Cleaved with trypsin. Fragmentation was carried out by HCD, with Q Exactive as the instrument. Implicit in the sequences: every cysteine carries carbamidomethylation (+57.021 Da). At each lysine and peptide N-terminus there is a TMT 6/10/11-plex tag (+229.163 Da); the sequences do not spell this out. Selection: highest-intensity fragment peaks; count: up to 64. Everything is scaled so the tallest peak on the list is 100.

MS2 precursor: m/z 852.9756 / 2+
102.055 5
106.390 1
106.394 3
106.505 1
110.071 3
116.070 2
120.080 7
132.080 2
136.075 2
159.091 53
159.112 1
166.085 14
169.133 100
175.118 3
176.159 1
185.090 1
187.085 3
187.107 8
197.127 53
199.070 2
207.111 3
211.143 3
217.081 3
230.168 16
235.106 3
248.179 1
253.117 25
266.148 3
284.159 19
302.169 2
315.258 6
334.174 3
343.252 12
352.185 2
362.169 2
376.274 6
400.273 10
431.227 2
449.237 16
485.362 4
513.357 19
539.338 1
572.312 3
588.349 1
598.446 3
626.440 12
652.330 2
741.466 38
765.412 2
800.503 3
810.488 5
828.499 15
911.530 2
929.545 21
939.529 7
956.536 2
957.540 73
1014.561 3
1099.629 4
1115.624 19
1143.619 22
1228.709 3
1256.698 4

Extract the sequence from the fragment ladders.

A neutral mass of 1703.937 Da follows from the precursor at m/z 852.9756 with charge 2+.

y ladder from the C-terminus, baseline water + proton = 19.018:
y1 166.085: +147.067 = F
y2 253.117: +87.032 = S
y3 352.185: +99.068 = V
y4 449.237: +97.052 = P
From the final y ion to the whole peptide (MH+): 1255.71 = an open gap

We read the b series from the N-terminus, starting from a proton (1.007):
b1 343.252: +342.245 = L/I with the terminal +229.16
b2 400.273: +57.021 = G
b3 513.357: +113.084 = L/I
b4 626.440: +113.083 = L/I
b5 741.466: +115.026 = D
b6 828.499: +87.033 = S
b7 957.540: +129.041 = E
b8 1143.619: +186.079 = W
b9 1256.698: +113.079 = L/I

Assigned peptide IGLLDSEWIPVSF, theoretical mass 1703.934 Da. Telling L from I takes more than these masses.

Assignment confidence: very strong
Assignments:
ion	m/z
E immonium	102.06
F immonium	120.08
W immonium	159.09
internal-VS-CO	159.11
y1	166.09
internal-PV-CO	169.13
internal-VS	187.11
internal-PV	197.13
internal-SE-H2O	199.07
internal-IP	211.14
internal-SE	217.08
intact tag	230.17
y2-H2O	235.11
y2	253.12
internal-PVS-H2O	266.15
internal-PVS	284.16
a1	315.26
y3-H2O	334.17
b1	343.25
y3	352.19
b2	400.27
y4-H2O	431.23
y4	449.24
a3	485.36
b3	513.36
a4	598.45
b4	626.44
b5	741.47
a6	800.50
b6-H2O	810.49
b6	828.50
a7	929.55
b7-H2O	939.53
b7	957.54
a8	1115.62
b8	1143.62
a9	1228.71
b9	1256.70